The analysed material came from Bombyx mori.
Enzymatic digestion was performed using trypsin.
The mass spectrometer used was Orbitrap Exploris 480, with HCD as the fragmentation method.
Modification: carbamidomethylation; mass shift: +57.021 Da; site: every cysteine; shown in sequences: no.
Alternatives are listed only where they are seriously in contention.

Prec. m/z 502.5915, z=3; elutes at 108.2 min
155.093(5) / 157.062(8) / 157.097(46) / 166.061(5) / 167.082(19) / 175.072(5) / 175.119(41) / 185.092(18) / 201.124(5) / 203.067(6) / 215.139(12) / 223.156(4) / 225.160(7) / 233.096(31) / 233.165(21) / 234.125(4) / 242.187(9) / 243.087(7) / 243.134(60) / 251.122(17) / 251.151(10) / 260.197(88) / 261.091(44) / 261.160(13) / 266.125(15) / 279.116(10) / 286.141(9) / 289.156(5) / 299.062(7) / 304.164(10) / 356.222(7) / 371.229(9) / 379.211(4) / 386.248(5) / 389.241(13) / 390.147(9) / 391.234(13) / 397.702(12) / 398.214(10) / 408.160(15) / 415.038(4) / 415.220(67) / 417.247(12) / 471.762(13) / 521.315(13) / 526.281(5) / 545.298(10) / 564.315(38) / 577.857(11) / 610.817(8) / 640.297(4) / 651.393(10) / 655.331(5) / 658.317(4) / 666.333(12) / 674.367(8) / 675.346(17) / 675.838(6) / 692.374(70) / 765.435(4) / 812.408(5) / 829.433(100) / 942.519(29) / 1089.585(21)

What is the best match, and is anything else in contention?
1) GVEMFIHQFLER 99%

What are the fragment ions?
y1 at 175.12, y2 at 304.16, y3 at 417.25, y4 at 564.32, y5 at 692.37, y6 at 829.43, y6^2+ at 415.22, y7 at 942.52, y7^2+ at 471.76, y8 at 1089.59, y8^2+ at 545.30, y9^2+ at 610.82, b2 at 157.10, b3 at 286.14, b11^2+ at 666.33, y5-H2O at 674.37, y6-NH3 at 812.41, internal LE-CO at 215.14, internal IH-CO at 223.16, internal EM-CO at 233.10, internal FI-CO at 233.17, internal LE at 243.13, internal MF-CO at 251.12, internal IH at 251.15, internal EM at 261.09, internal FI at 261.16, internal HQ at 266.13, internal MF at 279.12, internal IHQ at 379.21, internal EMF-H2O at 390.15, internal EMF at 408.16, internal FIHQ at 526.28

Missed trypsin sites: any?
Missed cleavages: none.